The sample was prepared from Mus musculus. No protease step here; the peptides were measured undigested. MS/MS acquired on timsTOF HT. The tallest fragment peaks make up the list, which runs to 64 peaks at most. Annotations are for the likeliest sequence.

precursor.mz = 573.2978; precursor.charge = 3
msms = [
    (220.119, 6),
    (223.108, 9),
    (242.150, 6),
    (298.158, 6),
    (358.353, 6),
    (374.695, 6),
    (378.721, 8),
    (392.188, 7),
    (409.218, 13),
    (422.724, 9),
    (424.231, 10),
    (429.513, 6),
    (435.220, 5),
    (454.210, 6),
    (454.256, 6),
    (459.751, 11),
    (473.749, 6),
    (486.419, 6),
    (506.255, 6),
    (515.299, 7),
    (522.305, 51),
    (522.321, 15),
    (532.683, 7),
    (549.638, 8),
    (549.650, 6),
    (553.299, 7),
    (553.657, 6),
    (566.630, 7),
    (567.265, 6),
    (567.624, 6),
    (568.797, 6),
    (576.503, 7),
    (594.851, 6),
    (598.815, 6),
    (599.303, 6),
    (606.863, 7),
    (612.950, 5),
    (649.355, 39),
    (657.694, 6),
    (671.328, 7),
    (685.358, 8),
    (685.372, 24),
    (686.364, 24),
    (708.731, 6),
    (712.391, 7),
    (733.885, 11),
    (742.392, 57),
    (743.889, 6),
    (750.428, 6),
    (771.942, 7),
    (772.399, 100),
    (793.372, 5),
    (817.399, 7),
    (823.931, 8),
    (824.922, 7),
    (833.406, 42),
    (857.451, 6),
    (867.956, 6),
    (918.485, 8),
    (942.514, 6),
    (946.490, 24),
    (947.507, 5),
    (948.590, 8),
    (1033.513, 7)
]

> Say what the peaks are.
int. AGL	242.150
y3-NH3	392.188
y3	409.218
b8++	473.749
int. YWR	506.255
y4	522.305
prec-NH3+++	567.624
y11++	649.355
y5	685.372
y12-NH3++	733.885
y12++	742.392
y6	772.399
y13++	823.931
b7	833.406
y8	942.514
b8	946.490
b9	1033.513

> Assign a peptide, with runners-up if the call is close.
AYWRQAGLSYIRFS
Est. probability: 99%

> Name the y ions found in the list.
y3, y4, y5, y6, y8, y11, y12 and y13.

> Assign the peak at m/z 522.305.
You are looking at y4 at m/z 522.305, which corresponds to the last 4 residues (IRFS), charge 1+.